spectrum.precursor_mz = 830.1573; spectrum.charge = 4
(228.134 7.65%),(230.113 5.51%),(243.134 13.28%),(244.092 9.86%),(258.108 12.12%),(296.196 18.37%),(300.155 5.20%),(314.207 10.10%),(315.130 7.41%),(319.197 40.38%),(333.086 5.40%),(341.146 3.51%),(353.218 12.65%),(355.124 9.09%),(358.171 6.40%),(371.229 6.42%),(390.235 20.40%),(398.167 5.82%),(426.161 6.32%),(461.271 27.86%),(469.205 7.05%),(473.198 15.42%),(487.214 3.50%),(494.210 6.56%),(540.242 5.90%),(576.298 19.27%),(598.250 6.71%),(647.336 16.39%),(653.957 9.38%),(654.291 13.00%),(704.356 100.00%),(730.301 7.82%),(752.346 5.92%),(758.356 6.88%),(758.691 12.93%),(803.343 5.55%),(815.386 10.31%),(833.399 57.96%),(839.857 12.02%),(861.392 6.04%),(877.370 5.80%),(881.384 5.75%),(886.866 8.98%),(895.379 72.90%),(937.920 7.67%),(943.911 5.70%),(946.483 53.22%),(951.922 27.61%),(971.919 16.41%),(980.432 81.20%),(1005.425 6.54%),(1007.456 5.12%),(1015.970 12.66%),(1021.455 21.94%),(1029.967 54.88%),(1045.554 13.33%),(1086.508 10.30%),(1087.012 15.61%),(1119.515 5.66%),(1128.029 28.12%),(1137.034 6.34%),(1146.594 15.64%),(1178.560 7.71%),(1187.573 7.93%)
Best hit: KNDDQEFGAYQHNGGQIGVITVLEGADAATAK (confidence 99%)
Modified residues: none
Molecular formula: C142H221N41O51
Error: +1.2 ppm
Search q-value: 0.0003
Order not shown by the fragments: K1-D3, Q5-E6, G8-A9, Y10-Q16, T30-K32
Annotation:
y(8) 704.356
b(18)++ 980.432
b(16)++ 895.379
y(9) 833.399
b(19)++ 1029.967
y(10) 946.483
y(3) 319.197
b(21)-H2O++ 1128.029
y(5) 461.271
b(17)++ 951.922
b(19)-NH3++ 1021.455
y(4) 390.235
y(6) 576.298
int VIT-H2O 296.196
b(18)-NH3++ 971.919
y(7) 647.336
y(12) 1146.594
b(20)++ isotope 1087.012
b(4) 473.198
y(11) 1045.554
int LE 243.134
b(18)+++ isotope 654.291
b(21)+++ isotope 758.691
int QE 258.108
y(9)-H2O 815.386
b(20)++ 1086.508
int VIT 314.207
int DQ 244.092
b(18)+++ 653.957
b(16)-NH3++ 886.866
b(6) 730.301
int GADA 315.130
b(21)+++ 758.356
b(9)-H2O++ 494.210
b(9) 1005.425
int GVIT 371.229
b(3) 358.171
b(21)++ 1137.034
b(7) 877.370
int QE-CO 230.113
int LEG 300.155
b(3)-NH3 341.146

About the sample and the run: Enzyme: trypsin. Which instrument and fragmentation? Q Exactive and HCD.